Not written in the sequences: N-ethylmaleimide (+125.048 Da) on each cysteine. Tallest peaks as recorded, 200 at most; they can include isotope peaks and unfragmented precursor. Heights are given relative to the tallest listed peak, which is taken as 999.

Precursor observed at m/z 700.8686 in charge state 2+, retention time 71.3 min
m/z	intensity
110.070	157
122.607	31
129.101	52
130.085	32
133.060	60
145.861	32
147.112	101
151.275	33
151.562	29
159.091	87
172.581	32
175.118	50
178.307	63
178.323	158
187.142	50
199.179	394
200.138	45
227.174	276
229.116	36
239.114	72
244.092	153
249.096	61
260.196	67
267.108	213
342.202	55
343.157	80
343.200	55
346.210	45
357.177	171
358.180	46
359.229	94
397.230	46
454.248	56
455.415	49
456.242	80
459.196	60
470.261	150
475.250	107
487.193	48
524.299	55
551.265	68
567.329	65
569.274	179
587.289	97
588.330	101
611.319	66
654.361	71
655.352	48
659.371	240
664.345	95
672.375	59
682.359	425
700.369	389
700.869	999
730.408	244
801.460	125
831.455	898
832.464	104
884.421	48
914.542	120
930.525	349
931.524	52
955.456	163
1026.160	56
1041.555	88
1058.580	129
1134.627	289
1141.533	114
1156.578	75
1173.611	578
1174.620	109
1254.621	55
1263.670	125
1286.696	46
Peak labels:
110.070: H immonium
129.101: y1-H2O
130.085: y1-NH3
147.112: y1
159.091: W immonium
239.114: a2
249.096: b2-H2O
260.196: y2
267.108: b2
459.196: a4
487.193: b4
700.869: prec++
801.460: y8
884.421: b9
914.542: y9
955.456: b10
1134.627: y11
1141.533: b11
1254.621: b12
1263.670: y12
Assignment: HEGYLGGIGAWLK
Match probability: 0.99
Modified residues: none
Monoisotopic mass: 1399.7248 Da
Error: -1.6 ppm
Intensity explained: 29%
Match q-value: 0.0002
Measured neutral mass: 1399.723 Da
Order not shown by the fragments: G3-Y4, G6-G9

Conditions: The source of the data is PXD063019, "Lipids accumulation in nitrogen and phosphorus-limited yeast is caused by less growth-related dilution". The study covers Yarrowia lipolytica and Rhodotorula toruloides. Experimental condition: strain: IFO0880; material: cells; method: label-free data-dependent acquisition, Orbitrap Fusion Lumos. The digest was prepared with trypsin. The data were collected using HCD fragmentation.